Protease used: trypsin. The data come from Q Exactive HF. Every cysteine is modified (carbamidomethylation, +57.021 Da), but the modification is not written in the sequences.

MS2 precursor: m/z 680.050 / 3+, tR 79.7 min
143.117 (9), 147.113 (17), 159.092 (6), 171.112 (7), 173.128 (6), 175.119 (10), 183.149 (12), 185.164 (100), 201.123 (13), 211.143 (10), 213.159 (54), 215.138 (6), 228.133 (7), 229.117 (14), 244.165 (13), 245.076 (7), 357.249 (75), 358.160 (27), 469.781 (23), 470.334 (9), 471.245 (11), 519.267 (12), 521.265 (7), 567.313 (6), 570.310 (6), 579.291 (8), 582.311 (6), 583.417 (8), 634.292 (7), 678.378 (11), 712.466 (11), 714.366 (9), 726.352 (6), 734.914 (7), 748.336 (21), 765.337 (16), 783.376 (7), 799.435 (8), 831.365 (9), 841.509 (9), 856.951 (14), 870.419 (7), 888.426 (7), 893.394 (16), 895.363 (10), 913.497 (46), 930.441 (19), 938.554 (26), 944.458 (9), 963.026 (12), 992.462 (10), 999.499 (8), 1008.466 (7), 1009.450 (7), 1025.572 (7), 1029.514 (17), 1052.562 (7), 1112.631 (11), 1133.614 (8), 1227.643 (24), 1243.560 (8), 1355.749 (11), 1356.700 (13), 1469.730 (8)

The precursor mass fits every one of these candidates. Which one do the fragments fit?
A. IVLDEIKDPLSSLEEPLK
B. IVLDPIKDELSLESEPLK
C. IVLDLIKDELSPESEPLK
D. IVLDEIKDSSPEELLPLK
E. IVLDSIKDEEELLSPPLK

D

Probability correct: 99%
What each peak is:
147.113  y1
183.149  int(LP-CO)
185.164  a2
201.123  int(LD-CO)
211.143  int(LP)
213.159  b2
229.117  int(LD)
245.076  int(DE)
357.249  y3
358.160  int(LDE)
469.781  y8++
470.334  y4
471.245  int(LDEI)
570.310  b5
582.311  int(PEELL)
583.417  y5
678.378  y12++
712.466  y6
734.914  y13++
799.435  y14++
841.509  y7
856.951  y15++
913.497  y16++
938.554  y8
963.026  y17++
1025.572  y9
1112.631  y10
1227.643  y11
1355.749  y12